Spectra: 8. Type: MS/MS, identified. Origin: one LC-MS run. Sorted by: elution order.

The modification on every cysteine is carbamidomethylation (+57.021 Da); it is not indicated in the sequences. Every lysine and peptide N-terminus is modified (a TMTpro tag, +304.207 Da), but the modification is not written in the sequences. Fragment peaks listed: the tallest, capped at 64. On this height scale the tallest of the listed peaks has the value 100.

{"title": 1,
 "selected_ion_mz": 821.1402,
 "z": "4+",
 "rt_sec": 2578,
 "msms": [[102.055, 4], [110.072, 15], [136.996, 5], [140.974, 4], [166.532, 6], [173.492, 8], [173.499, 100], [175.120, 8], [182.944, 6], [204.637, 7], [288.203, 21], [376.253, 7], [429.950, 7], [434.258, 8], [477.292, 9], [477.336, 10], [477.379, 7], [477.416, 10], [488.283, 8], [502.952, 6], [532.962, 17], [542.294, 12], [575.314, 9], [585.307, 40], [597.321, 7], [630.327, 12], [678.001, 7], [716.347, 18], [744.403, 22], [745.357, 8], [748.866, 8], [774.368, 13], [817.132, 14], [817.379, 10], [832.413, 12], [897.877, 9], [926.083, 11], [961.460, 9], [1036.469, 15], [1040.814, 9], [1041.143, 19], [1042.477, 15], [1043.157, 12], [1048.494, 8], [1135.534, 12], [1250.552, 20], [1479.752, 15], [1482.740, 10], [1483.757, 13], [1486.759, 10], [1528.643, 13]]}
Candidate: EYGSQEGKHEYDDSSEEQSAEIR
Est. probability: 0.99
Theoretical neutral mass: 3280.5253 Da | Bond coverage: 14 of 22 | Protein: Isoform 2 of RNA-binding protein 10 (Rbm10, Q99KG3-2) | Measured neutral mass: 3280.532 Da
Peak annotations:
* 585.31 = b10+++
* 744.40 = b8++
* 288.20 = y2
* 1250.55 = y11
* 716.35 = b13+++
* 110.07 = H immonium
* 774.37 = b15+++
* 1528.64 = y13
* 832.41 = y7
* 542.29 = b9+++
* 1135.53 = y10
* 817.38 = b16+++
* 575.31 = y5
* 961.46 = y8
* 897.88 = y15++
* 1048.49 = y9
* 745.36 = b14+++
* 434.26 = b1
* 488.28 = y4
* 175.12 = y1
* 678.00 = b12+++
* 597.32 = b2
* 102.06 = E immonium

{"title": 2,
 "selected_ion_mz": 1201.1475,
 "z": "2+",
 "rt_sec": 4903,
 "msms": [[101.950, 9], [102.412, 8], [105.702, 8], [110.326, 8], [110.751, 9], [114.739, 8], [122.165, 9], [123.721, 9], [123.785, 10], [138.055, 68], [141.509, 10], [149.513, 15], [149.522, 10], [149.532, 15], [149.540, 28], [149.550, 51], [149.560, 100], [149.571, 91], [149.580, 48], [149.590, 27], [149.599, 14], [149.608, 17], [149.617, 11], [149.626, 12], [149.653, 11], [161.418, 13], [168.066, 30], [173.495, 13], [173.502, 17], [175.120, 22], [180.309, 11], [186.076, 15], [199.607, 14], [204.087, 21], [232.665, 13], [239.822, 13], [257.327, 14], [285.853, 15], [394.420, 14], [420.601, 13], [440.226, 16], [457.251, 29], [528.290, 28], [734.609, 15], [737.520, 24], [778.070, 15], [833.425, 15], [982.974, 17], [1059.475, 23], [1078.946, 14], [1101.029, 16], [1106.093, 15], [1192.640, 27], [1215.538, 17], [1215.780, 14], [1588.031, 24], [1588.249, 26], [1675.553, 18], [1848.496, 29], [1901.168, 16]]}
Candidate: KVEYTLGEESEAPGQR
Est. probability: 0.90
Theoretical neutral mass: 2400.2782 Da | Bond coverage: 5 of 15 | Protein: Eukaryotic translation initiation factor 4 gamma 1 (Eif4g1, Q6NZJ6) | Measured neutral mass: 2400.280 Da
Peak annotations:
* 457.25 = y4
* 528.29 = y5
* 1192.64 = parent-NH3++
* 737.52 = b1
* 1059.48 = y10
* 175.12 = y1
* 440.23 = y4-NH3

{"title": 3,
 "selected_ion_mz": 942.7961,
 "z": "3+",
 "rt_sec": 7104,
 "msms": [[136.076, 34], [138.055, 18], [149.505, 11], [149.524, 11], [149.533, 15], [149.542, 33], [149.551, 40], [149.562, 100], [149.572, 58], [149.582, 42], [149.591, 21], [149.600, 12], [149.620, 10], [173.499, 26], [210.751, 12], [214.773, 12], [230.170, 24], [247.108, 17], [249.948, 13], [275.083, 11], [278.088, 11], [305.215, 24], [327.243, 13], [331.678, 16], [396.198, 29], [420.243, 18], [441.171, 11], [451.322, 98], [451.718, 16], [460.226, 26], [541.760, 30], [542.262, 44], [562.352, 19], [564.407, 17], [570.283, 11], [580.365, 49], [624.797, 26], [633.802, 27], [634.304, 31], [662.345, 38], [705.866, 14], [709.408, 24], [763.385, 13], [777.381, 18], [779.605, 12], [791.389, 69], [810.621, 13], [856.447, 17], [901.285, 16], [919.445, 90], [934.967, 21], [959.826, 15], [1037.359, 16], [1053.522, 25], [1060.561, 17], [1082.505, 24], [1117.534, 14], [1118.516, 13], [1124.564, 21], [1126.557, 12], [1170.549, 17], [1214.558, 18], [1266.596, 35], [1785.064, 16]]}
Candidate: DNQEQYTTIQIANM[+15.9949]M[+15.9949]EEK
Est. probability: 0.99
Theoretical neutral mass: 2825.3709 Da | Bond coverage: 9 of 17 | Measured neutral mass: 2825.366 Da
Peak annotations:
* 451.32 = y1
* 919.45 = b5
* 791.39 = b4
* 580.37 = y2
* 662.35 = b3
* 1266.60 = b8-H2O
* 136.08 = Y immonium
* 1053.52 = y6-CH4SO
* 305.22 = cleaved tag
* 1082.51 = b6
* 709.41 = y3
* 1124.56 = y7-CH4SO
* 562.35 = y2-H2O
* 420.24 = b1
* 856.45 = y4
* 1170.55 = y7-H2O
* 763.39 = y10-NH3++

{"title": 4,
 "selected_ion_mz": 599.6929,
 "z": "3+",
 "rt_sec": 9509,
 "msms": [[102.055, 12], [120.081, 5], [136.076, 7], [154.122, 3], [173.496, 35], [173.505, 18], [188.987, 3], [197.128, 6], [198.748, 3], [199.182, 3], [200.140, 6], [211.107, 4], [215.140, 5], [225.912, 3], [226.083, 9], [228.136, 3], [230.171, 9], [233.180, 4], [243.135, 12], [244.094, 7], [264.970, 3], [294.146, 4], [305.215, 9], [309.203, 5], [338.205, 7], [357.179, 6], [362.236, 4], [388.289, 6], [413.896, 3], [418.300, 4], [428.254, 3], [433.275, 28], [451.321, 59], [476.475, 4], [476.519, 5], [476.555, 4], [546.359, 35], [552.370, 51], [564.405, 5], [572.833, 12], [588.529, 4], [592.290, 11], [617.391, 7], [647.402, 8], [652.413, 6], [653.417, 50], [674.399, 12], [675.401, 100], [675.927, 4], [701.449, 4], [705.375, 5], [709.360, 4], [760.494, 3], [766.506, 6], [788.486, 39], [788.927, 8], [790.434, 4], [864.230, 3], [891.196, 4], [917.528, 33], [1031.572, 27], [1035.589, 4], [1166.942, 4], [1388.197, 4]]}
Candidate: QLELENLTTK
Est. probability: 0.99
Theoretical neutral mass: 1796.0541 Da | Bond coverage: 9 of 9 | Protein: Tyrosine-protein phosphatase non-receptor type 1 (Ptpn1, P35821) | Measured neutral mass: 1796.057 Da
Peak annotations:
* 675.40 = b3
* 451.32 = y1
* 552.37 = y2
* 653.42 = y3
* 788.49 = b4
* 546.36 = b2
* 917.53 = b5
* 433.28 = b1
* 1031.57 = b6
* 243.14 = internal LE
* 102.06 = E immonium
* 226.08 = internal EN-H2O
* 305.22 = cleaved tag
* 647.40 = a3
* 244.09 = internal EN
* 357.18 = internal LEN
* 766.51 = y4
* 197.13 = internal LT-H2O
* 200.14 = internal NL-CO
* 215.14 = internal LT
* 760.49 = a4
* 228.14 = internal NL

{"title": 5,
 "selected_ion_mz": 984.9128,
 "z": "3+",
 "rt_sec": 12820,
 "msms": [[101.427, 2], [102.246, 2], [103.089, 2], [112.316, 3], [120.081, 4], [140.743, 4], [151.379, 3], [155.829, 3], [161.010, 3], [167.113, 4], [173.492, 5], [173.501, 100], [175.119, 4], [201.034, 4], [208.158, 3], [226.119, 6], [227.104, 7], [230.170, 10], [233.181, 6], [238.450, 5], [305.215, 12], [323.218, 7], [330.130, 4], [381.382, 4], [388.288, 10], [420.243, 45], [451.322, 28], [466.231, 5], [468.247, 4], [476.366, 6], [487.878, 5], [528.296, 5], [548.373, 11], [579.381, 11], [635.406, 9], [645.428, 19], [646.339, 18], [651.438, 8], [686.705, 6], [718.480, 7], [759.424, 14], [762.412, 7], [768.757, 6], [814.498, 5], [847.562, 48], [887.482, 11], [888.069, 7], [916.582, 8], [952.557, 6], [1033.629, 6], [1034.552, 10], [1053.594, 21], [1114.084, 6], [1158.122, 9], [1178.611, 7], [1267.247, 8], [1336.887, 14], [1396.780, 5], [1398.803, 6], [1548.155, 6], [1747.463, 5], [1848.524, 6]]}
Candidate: DPEIQFSGPLEVGKPVTVK
Est. probability: 0.99
Theoretical neutral mass: 2951.7153 Da | Bond coverage: 12 of 18 | Measured neutral mass: 2951.717 Da
Peak annotations:
* 847.56 = y5
* 420.24 = b1
* 451.32 = y1
* 1053.59 = b14++
* 646.34 = b3
* 1336.89 = y7
* 759.42 = b4
* 305.22 = cleaved tag
* 887.48 = b5
* 1034.55 = b6
* 916.58 = y12++
* 651.44 = y3
* 1267.25 = y18++
* 718.48 = y8++
* 888.07 = y11++
* 227.10 = internal PE
* 1178.61 = b8
* 1033.63 = y14++
* 468.25 = internal PEIQ
* 120.08 = F immonium

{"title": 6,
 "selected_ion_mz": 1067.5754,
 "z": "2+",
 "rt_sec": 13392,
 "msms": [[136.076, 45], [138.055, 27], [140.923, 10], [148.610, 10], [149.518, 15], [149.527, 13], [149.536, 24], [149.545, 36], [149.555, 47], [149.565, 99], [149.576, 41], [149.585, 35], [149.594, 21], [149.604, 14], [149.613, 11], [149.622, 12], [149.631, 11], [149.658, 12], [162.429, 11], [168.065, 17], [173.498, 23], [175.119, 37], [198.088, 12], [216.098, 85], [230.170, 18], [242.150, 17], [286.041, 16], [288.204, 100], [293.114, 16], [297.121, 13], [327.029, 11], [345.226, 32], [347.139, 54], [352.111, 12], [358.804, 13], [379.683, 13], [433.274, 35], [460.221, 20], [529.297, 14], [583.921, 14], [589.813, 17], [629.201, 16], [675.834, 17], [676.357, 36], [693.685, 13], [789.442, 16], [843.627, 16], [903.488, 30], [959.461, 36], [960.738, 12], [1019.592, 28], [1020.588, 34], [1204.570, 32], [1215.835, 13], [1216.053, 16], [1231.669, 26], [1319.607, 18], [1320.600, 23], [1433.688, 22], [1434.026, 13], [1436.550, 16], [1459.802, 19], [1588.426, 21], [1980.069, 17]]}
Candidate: QQDLNPDLVLQYDIR
Est. probability: 0.99
Theoretical neutral mass: 2133.1391 Da | Bond coverage: 7 of 14 | Protein: DNA polymerase alpha catalytic subunit (Pola1, P33609) | Measured neutral mass: 2133.136 Da
Peak annotations:
* 288.20 = y2
* 136.08 = Y immonium
* 175.12 = y1
* 676.36 = b3
* 433.27 = b1
* 1020.59 = y8 isotope
* 903.49 = b5
* 1019.59 = y8
* 1231.67 = y10
* 789.44 = b4

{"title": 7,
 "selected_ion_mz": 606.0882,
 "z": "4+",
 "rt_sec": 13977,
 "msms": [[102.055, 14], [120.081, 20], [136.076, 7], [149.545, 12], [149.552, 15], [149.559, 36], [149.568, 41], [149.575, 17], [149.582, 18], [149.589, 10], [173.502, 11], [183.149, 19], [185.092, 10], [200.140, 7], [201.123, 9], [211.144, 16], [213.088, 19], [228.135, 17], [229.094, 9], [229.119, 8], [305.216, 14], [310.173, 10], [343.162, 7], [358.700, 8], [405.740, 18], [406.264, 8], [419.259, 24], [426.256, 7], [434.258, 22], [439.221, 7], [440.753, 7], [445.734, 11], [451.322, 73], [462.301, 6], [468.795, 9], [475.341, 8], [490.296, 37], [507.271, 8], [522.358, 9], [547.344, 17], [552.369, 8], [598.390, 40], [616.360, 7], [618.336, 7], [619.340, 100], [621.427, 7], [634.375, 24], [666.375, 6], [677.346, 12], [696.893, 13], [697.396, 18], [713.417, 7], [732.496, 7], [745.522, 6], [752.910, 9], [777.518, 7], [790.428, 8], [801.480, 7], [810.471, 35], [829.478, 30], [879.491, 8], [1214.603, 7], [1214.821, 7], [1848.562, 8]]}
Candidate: NAEPLINLDVNNPDFK
Est. probability: 0.99
Theoretical neutral mass: 2420.3197 Da | Bond coverage: 8 of 15 | Protein: RNA transcription, translation and transport factor protein (RTRAF, Q9CQE8) | Measured neutral mass: 2420.324 Da
Peak annotations:
* 619.34 = b3
* 451.32 = y1
* 598.39 = y2
* 490.30 = b2
* 810.47 = y4
* 829.48 = b5
* 419.26 = b1
* 120.08 = F immonium
* 405.74 = y4++
* 305.22 = cleaved tag
* 102.06 = E immonium
* 801.48 = a5
* 713.42 = y3
* 343.16 = internal NLD
* 462.30 = a2

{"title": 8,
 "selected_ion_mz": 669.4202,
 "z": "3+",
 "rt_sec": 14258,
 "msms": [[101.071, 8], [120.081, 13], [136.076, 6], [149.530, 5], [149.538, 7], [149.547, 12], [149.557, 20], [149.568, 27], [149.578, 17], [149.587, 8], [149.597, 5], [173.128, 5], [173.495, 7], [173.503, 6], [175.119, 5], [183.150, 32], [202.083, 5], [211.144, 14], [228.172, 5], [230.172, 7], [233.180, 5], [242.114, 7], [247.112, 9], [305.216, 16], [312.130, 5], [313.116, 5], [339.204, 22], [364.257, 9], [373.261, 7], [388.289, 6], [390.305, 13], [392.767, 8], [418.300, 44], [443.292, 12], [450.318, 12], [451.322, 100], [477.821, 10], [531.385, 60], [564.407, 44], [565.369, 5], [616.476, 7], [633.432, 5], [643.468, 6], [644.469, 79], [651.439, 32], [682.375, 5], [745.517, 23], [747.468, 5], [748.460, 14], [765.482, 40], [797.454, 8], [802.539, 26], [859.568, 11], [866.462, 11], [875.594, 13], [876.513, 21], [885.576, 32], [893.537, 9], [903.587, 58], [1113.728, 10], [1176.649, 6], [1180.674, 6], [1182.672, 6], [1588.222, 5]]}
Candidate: LLITGTPLQNSLK
Est. probability: 0.99
Theoretical neutral mass: 2005.2433 Da | Bond coverage: 11 of 12 | Measured neutral mass: 2005.239 Da
Peak annotations:
* 451.32 = y1
* 644.47 = b3
* 531.39 = b2
* 903.59 = b6
* 564.41 = y2
* 418.30 = b1
* 765.48 = y4
* 885.58 = b6-H2O
* 183.15 = internal PL-CO
* 651.44 = y3
* 802.54 = b5
* 745.52 = b4
* 339.20 = internal PLQ
* 876.51 = y5-NH3
* 305.22 = cleaved tag
* 748.46 = y4-NH3
* 211.14 = internal PL
* 875.59 = a6
* 390.31 = a1
* 1113.73 = b8
* 893.54 = y5
* 101.07 = Q immonium
* 616.48 = a3
* 747.47 = y4-H2O
* 202.08 = internal NS
* 633.43 = y3-H2O

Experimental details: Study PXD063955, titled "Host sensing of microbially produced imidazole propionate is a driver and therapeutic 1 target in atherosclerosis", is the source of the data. Taxon: Mus musculus. Digestion of the proteins employed trypsin. The fragmentation method was HCD, and the measurements were made on Orbitrap Fusion.